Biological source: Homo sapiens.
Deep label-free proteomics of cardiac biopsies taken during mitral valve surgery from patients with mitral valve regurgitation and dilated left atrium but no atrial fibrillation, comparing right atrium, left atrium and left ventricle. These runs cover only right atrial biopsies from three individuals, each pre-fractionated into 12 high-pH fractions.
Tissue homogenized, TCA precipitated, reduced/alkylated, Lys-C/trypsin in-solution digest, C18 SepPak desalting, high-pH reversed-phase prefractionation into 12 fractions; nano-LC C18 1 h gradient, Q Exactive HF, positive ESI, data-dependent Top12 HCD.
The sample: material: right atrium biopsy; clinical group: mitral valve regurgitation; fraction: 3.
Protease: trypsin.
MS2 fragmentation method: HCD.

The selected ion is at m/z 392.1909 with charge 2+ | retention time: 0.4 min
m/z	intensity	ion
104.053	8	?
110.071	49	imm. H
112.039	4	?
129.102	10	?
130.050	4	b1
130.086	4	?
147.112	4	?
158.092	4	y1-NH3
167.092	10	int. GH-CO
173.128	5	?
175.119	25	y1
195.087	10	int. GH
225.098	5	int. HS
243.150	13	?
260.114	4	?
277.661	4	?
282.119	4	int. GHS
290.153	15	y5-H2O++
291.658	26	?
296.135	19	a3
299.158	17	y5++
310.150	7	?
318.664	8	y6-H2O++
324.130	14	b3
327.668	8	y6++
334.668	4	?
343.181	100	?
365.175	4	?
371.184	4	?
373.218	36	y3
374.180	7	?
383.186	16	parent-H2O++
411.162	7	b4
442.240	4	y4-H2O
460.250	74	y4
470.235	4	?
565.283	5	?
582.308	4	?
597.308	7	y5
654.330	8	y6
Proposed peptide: [+42.0106]-SGHSPTR 99%
Modified residues: acetylation on the N-terminus; Calculated mass: 782.3671 Da; Share of listed intensity explained: 61%; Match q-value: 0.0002; Protein match: Aspartyl aminopeptidase (DNPEP, Q9ULA0); Location: 2-8; Precursor neutral mass: 782.367 Da